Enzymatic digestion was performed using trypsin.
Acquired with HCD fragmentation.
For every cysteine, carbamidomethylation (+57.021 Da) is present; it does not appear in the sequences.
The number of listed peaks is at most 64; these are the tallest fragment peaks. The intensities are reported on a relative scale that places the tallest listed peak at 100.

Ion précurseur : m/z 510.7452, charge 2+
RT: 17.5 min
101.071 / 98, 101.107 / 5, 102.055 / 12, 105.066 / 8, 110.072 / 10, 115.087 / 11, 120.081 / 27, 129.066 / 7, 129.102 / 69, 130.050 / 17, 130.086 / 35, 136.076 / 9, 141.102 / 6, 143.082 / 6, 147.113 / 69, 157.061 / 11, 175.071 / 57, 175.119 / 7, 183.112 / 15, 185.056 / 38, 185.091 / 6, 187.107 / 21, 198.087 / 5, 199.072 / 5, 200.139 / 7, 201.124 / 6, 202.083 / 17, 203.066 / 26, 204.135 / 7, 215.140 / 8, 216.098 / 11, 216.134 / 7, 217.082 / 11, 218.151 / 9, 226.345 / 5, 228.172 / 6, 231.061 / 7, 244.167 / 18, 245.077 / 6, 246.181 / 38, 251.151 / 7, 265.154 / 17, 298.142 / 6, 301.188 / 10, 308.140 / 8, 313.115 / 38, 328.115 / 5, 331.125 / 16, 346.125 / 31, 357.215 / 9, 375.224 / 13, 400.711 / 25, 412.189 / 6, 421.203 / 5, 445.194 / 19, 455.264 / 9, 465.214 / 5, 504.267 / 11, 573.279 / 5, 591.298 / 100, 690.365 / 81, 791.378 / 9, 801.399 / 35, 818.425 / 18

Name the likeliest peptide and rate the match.
DSQVSEEVK
Reliability: secure
Runners-up: none in contention

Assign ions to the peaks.
101.07 immonium Q, 101.11 immonium K, 102.06 immonium E, 129.10 y1-H2O, 130.09 y1-NH3, 147.11 y1, 175.07 a2, 185.06 b2-H2O, 187.11 VS internal, 198.09 SQ-H2O internal, 199.07 SE-H2O internal, 203.07 b2, 216.10 SQ internal, 217.08 SE internal, 228.17 y2-H2O, 246.18 y2, 313.12 b3-H2O, 328.12 SEE-H2O internal, 331.13 b3, 346.13 SEE internal, 357.22 y3-H2O, 375.22 y3, 400.71 y7-H2O^2, 445.19 VSEE internal, 504.27 y4, 591.30 y5, 690.37 y6, 801.40 y7-NH3, 818.43 y7

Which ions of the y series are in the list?
y1, y2, y3, y4, y5, y6 and y7.

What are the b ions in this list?
b2 and b3.

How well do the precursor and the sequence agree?
Theoretical m/z = 510.7458, thus error = -1.2 ppm.